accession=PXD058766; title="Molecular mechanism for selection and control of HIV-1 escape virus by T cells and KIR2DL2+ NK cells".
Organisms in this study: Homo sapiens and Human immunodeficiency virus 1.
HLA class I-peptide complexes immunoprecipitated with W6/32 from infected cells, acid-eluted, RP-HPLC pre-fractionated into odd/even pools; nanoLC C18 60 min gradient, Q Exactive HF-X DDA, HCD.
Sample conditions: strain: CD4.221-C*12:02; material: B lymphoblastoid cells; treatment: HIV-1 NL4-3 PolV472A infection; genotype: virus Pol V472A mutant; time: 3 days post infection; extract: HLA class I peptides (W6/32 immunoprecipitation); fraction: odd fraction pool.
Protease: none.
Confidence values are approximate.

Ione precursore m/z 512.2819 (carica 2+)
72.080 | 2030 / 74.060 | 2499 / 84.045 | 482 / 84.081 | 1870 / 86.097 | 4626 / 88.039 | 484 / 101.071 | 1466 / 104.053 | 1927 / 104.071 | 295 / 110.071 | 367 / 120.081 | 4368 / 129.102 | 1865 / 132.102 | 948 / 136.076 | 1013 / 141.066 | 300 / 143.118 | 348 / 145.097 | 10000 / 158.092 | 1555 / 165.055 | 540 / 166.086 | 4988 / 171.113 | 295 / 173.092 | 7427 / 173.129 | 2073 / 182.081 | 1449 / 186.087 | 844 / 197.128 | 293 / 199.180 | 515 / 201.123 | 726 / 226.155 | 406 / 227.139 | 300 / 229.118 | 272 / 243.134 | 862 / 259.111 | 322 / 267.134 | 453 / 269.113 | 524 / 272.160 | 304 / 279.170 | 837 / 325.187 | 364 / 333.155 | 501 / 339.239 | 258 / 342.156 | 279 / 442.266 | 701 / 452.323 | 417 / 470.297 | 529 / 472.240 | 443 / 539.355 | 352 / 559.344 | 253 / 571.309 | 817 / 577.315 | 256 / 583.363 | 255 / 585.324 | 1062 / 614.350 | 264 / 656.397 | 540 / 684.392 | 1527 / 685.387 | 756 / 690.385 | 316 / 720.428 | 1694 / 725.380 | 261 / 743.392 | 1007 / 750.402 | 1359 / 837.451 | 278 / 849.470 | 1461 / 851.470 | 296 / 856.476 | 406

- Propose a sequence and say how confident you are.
  TAMPKLLSY, probability 85%

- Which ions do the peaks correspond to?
  182.081 (y1) | 269.113 (y2) | 720.428 (y6) | 851.470 (y7) | 173.092 (b2) | 74.060 (a1) | 145.097 (a2) | 173.129 (internal-LS-CO) | 201.123 (internal-LS) | 226.155 (internal-PK) | 339.239 (internal-PKL) | 452.323 (internal-PKLL) | 539.355 (internal-PKLLS) | 84.081 (immonium K-NH3) | 86.097 (immonium L/I) | 104.053 (immonium M) | 136.076 (immonium Y)
Looks chimeric with: TAVDKVELF [z=2] - 166.086 (y1) | 272.160 (b3) | 279.170 (y2) | 614.350 (b6) | 743.392 (b7) | 750.402 (y6) | 849.470 (y7) | 856.476 (b8)